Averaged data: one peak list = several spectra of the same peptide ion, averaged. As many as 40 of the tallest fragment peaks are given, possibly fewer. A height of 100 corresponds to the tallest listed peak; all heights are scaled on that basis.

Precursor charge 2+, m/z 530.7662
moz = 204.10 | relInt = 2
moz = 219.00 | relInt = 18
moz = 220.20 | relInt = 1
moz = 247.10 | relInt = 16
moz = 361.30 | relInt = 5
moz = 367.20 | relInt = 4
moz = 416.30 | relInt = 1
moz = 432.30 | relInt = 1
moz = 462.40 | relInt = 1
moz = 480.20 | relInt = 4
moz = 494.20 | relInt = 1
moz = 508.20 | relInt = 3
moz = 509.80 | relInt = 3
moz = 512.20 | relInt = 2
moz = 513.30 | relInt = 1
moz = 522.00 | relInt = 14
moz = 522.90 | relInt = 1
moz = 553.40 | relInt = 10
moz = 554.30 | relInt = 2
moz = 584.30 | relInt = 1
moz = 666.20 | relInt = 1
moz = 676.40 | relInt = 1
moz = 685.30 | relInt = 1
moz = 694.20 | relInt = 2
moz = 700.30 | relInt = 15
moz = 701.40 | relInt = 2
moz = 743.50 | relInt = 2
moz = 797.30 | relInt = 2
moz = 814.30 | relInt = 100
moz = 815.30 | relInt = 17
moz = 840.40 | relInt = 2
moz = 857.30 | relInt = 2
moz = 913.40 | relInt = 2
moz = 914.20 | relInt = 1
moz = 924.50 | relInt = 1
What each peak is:
* 204.10 = y2 +GK
* 367.20 = y3 +Y
* 553.40 = y4 +W
* 700.30 = y5 +F
* 814.30 = y6 +N
* 913.40 = y7 +V
* 247.10 = b2 +FV
* 361.30 = b3 +N
* 508.20 = b4 +F
* 694.20 = b5 +W
* 840.40 = b6-17
* 219.00 = a2
* 480.20 = a4
* 522.00 = parent-18(2+)
* 554.30 = y4+i
* 701.40 = y5+i
* 815.30 = y6+i
Peptide: FVNFWYGK
Conf.: 99%
Also possible: nothing close
Modifications: none | Molecular formula: C55H69N11O11 | Monoisotopic mass: 1059.5178 Da | Explained intensity: 89% | Bonds covered: 6 of 7

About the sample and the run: Derived from Schizosaccharomyces pombe. Fragmentation mode: CID. Expect fragment mass errors of up to 0.5 m/z.